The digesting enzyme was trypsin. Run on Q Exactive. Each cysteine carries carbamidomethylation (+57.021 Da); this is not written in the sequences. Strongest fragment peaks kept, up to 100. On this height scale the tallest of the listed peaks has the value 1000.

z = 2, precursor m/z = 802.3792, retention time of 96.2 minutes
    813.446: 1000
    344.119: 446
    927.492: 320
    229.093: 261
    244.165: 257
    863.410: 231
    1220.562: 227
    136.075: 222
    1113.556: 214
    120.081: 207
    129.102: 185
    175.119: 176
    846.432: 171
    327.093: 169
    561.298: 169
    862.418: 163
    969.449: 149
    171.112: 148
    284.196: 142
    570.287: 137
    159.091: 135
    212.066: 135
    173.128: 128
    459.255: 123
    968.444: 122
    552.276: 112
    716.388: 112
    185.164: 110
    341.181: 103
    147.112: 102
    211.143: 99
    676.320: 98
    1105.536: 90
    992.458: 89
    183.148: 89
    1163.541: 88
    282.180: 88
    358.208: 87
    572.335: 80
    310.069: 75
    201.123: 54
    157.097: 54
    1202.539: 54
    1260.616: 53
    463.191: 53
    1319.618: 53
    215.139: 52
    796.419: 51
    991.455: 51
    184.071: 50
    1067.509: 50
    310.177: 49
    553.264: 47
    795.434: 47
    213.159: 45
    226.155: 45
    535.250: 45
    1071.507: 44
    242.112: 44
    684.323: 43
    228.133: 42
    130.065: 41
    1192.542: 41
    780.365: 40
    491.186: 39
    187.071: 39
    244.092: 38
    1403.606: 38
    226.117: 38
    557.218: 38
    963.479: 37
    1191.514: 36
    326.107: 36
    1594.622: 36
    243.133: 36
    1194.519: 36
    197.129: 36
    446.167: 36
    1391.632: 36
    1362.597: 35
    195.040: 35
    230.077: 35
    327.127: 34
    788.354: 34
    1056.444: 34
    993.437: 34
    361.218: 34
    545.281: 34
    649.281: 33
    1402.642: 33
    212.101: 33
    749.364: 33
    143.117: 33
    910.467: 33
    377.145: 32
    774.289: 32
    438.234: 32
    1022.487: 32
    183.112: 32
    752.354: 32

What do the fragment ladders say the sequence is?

The precursor at m/z 802.3792 with charge 2+ has a neutral mass of 1602.744 Da.

From the C-terminus, the y series, with water plus one proton (19.018) as its origin:
y1 147.112: +128.094 = K
y2 244.165: +97.053 = P
y3 358.208: +114.043 = N
y4 459.255: +101.047 = T
y5 572.335: +113.080 = L/I
y7 716.388: +144.053 = possibly G + S (order not shown)
y8 813.446: +97.058 = P
y9 927.492: +114.046 = N
y10 1113.556: +186.064 = W
y11 1260.616: +147.060 = F
Step from the last y ion to MH+: 343.14 = a gap, not read here

b-ion ladder, read starting at the N-terminus, from a single proton (1.007):
b2 229.093: +228.086 = possibly M + P, or N + N (order not shown)
b3 344.119: +115.026 = D
b4 491.186: +147.067 = F

What the steps support is <228.086>DFWNP<144.053>LTNPK; they leave the rest open. Read L as L or I.

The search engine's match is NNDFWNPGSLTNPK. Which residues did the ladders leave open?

228.086 Da is NN, whose residues add up to 228.086.
144.053 Da is GS, whose residues add up to 144.053.
Peptide mass: 1602.743 Da (calculated).

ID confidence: 99%
Fragment matches:
- y8, 813.446
- b3, 344.119
- y9, 927.492
- b2, 229.093
- y2, 244.165
- y10, 1113.556
- Imm-F, 120.081
- y1-H2O, 129.102
- b3-NH3, 327.093
- int(PGSLTN), 570.287
- Imm-W, 159.091
- b2-NH3, 212.066
- int(SL-CO), 173.128
- y4, 459.255
- y7, 716.388
- y3-NH3, 341.181
- y1, 147.112
- y3, 358.208
- y5, 572.335
- int(SL), 201.123
- y11, 1260.616
- a4, 463.191
- int(LT), 215.139
- y8-NH3, 796.419
- y8-H2O, 795.434
- y2-H2O, 226.155
- int(PGS), 242.112
- b4, 491.186
- b3-H2O, 326.107
- int(LT-H2O), 197.129
- int(ND), 230.077
- int(NP), 212.101
- y9-NH3, 910.467
- int(NDF), 377.145
- b6-NH3, 774.289
- int(SL-H2O), 183.112